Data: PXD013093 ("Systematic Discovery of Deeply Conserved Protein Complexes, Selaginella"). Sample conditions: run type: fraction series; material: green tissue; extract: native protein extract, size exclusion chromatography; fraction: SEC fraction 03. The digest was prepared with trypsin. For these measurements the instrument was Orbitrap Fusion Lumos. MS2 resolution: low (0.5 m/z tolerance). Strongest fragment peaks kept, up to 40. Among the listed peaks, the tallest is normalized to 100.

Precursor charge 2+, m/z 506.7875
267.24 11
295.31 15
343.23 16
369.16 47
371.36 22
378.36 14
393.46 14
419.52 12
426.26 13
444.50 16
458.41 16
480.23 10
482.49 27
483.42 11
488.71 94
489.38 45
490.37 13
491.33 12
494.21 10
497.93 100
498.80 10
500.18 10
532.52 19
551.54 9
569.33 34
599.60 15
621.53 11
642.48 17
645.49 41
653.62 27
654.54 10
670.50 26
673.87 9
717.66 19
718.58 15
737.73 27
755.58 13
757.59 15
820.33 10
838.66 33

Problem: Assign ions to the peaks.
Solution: 371.36 [y4] | 569.33 [y6] | 670.50 [y7] | 757.59 [y8] | 343.23 [b4] | 444.50 [b5] | 642.48 [b7] | 838.66 [b9] | 426.26 [b5-H2O] | 497.93 [parent-H2O^2+]

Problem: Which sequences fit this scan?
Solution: {"AALSTPTPVGV": 0.99}

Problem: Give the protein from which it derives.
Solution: AAA+ ATPase domain-containing protein (SELMODRAFT_156952, D8SNM1), residues 585 to 595; it is shared, with other genes numbering 1.

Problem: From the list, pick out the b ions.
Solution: b4, b5, b7 and b9.

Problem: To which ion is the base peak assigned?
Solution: The ion parent-H2O^2+ gives the peak at m/z 497.93; it corresponds to the whole peptide after loss of water.